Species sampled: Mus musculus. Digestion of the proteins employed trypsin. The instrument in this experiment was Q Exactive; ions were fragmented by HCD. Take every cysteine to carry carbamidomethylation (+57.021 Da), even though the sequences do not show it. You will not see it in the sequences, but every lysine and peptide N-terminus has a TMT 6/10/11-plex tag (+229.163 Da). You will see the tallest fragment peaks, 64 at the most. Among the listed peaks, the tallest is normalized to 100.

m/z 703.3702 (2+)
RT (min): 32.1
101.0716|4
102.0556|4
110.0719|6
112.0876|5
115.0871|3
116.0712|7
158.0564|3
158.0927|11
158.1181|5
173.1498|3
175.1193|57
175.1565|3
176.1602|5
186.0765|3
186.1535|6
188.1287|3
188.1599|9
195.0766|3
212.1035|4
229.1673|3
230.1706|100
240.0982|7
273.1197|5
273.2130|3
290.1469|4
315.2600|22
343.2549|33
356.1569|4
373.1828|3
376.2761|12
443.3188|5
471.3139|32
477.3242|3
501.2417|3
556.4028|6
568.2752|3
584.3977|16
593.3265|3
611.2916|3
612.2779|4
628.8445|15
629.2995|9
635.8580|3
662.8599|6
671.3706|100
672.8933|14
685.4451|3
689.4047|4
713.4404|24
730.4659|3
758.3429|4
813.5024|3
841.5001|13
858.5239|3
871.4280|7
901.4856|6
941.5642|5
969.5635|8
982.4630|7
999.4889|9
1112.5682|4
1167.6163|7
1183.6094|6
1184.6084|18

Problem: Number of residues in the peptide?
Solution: Number of residues: 9.

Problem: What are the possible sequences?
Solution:
1. LQLEQQM(ox)DR: 99%

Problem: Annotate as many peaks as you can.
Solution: 175.1193 [y1 +R], 290.1469 [y2 +D], 343.2549 [b1 +L], 471.3139 [b2 +Q], 584.3977 [b3 +L], 713.4404 [b4 +E], 841.5001 [b5 +Q], 969.5635 [b6 +Q], 158.0927 [y1-NH3], 273.1197 [y2-NH3], 373.1828 [y3-CH4SO], 501.2417 [y4-CH4SO], 629.2995 [y5-CH4SO], 758.3429 [y6-CH4SO], 871.4280 [y7-CH4SO], 999.4889 [y8-CH4SO], 1167.6163 [b8-CH4SO], 315.2600 [a1], 443.3188 [a2], 556.4028 [a3], 685.4451 [a4], 813.5024 [a5], 941.5642 [a6], 671.3706 [parent-CH4SO²⁺], 101.0716 [immonium Q], 102.0556 [immonium E], 112.0876 [immonium R-NH3], 230.1706 [tag ion]

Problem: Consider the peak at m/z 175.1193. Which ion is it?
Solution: The peak at m/z 175.1193 comes from y1, that is, the last residue (R), charge 1+.

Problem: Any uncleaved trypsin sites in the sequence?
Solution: Missed sites: 0.

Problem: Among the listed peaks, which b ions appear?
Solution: b1, b2, b3, b4, b5 and b6.

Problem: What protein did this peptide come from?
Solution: Myomegalin (Pde4dip, Q80YT7), residues 1950 to 1958.